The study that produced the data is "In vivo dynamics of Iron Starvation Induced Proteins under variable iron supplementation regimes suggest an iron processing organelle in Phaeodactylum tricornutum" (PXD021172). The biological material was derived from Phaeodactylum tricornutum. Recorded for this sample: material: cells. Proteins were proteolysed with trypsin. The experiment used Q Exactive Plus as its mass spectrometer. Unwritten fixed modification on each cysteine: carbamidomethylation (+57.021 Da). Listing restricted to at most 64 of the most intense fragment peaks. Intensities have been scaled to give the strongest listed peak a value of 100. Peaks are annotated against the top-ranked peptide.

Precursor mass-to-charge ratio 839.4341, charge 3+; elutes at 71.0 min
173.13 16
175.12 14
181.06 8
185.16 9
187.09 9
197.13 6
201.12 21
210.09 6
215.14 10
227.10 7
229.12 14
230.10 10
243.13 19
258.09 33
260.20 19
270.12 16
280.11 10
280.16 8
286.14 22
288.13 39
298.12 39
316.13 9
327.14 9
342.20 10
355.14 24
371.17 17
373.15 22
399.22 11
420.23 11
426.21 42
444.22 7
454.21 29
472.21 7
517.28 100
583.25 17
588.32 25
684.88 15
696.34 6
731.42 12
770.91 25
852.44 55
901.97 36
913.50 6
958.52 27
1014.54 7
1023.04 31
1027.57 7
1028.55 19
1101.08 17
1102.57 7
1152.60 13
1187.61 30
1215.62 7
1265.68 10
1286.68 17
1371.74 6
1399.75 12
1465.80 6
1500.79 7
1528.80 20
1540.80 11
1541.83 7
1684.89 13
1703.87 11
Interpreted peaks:
ion	m/z
y2 +LK	260.20
y3 +C	420.23
y4 +P	517.28
y5 +A	588.32
y9	1028.55
y12++ +LAR	684.88
y14 +GD	1540.80
y14++	770.91
y15 +Y	1703.87
y15++	852.44
y16++ +V	901.97
y17++ +L	958.52
y18++ +E	1023.04
y20++ +GV	1101.08
b2 +EW	316.13
b3 +G	373.15
b4 +V	472.21
y13-H2O	1465.80
b2-H2O	298.12
b3-H2O	355.14
b4-H2O	454.21
b5-H2O	583.25
b6-H2O	696.34
a2	288.13
a4	444.22
TI-H2O internal	197.13
VE-CO internal	201.12
TI internal	215.14
PE internal	227.10
VE internal	229.12
PC-CO internal	230.10
EL internal	243.13
PC internal	258.09
GVE internal	286.14
VEL internal	342.20
PCL internal	371.17
GVEL internal	399.22
Best match: EWGVELVYGDLARPETIAPCLK
Confidence: 99%
Lower-ranked matches: none
Mods: only the fixed ones | Chemical formula: C114H178N28O34S | Precursor mass error: +0.9 ppm | Backbone bonds with an ion: 13 of 21 | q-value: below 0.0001 | Protein match: NmrA-like domain-containing protein (ycf39, A0A6B9XSA1) | Order not shown by the fragments: E1-W2, G9-D10, L11-R13, P14-I17, L21-K22